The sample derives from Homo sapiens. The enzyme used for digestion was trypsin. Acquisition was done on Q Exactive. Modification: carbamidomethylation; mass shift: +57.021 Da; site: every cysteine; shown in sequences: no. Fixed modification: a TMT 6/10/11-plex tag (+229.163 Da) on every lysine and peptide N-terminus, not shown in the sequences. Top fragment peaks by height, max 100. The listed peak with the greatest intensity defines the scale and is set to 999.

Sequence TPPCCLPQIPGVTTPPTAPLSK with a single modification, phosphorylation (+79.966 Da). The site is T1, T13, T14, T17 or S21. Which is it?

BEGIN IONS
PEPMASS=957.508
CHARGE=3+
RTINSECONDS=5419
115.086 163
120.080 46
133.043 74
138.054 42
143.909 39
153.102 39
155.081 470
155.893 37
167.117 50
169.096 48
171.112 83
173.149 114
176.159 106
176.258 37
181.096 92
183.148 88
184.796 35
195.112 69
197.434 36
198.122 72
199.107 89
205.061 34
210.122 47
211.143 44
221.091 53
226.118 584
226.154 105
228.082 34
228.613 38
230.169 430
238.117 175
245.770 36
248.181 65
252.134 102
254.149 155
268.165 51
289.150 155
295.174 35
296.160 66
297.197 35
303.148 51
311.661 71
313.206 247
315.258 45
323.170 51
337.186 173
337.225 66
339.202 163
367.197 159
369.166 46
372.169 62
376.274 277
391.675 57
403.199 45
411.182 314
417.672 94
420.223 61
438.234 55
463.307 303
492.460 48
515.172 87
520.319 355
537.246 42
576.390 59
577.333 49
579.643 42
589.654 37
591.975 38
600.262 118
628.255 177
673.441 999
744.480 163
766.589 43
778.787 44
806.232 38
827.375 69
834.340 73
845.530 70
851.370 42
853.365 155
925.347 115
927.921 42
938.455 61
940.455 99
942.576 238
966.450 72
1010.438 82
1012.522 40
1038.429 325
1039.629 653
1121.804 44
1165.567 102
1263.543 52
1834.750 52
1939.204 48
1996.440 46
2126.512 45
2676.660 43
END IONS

When tested against b1 at 411.182, b5 at 925.347 and b6 at 1038.429, the placement at T1 holds and the placement at T13 does not. Ion(s) b1 at 411.182, b5 at 925.347 and b6 at 1038.429: match for T1, no match for T14. Judged by y8^2 at 520.319, b6 at 1038.429 and y8 at 1039.629, the fit is to T1 and not to T17. The peptide is T(ph)PPCCLPQIPGVTTPPTAPLSK; the site is T1.

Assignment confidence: secure, 99%
Assignments:
133.043	immonium C(cam)
230.169	whole tag
254.149	int PGV
268.165	int IPG
296.160	int TPP
337.225	y4^2
339.202	int LPQ
367.197	int PPTA
376.274	y1
411.182	b1
463.307	y2
515.172	int PPCC
520.319	y8^2
576.390	y3
577.333	int PPTAPL
628.255	int PPCCL
673.441	y4
744.480	y5
827.375	b5-H3PO4
845.530	y6
925.347	b5
940.455	b6-H3PO4
942.576	y7
1010.438	a6
1038.429	b6
1039.629	y8
1165.567	b8-H3PO4
1263.543	b8